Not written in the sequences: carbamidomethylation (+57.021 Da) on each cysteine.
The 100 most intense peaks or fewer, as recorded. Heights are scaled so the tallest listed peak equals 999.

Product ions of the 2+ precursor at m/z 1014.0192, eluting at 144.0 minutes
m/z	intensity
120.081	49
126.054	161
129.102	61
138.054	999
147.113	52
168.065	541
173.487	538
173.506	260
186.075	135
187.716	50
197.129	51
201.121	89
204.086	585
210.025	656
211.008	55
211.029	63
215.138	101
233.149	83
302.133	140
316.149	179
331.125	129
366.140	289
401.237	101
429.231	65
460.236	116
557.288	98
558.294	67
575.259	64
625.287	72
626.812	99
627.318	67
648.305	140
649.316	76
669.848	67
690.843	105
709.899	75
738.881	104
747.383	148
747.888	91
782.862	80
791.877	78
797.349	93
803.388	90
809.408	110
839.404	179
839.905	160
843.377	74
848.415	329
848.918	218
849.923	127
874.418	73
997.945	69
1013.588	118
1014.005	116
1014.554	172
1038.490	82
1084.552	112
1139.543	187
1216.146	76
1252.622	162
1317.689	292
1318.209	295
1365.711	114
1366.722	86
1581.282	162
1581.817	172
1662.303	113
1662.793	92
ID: LSDLQTQLSHEIQSDVLT (confidence 0.99)
Mods: none
Chemical formula: C86H143N23O33
Bonds covered: 9 of 17
Precursor neutral mass: 2026.024 Da
Peptide ends: one end was not made by the enzyme
Order not fixed by the main ion series: L1-S2, T6-E11, S14-D15, L17-T18
Marked peaks:
201.12 → b2
215.14 → y2-H2O
233.15 → y2
316.15 → b3
401.24 → a4
429.23 → b4
557.29 → b5
558.29 → b5 isotope
626.81 → b11^2
627.32 → b11^2 isotope
738.88 → b13-NH3^2
747.38 → b13^2
747.89 → b13^2 isotope
839.40 → b15-H2O^2
839.91 → b15-H2O^2 isotope
848.42 → b15^2
848.92 → b15^2 isotope
1252.62 → b11
1365.71 → b12
1366.72 → b12 isotope

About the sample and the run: organism=Mus musculus. Proteolysis was carried out with trypsin. The fragmentation method was HCD, and the measurements were made on Orbitrap Fusion Lumos.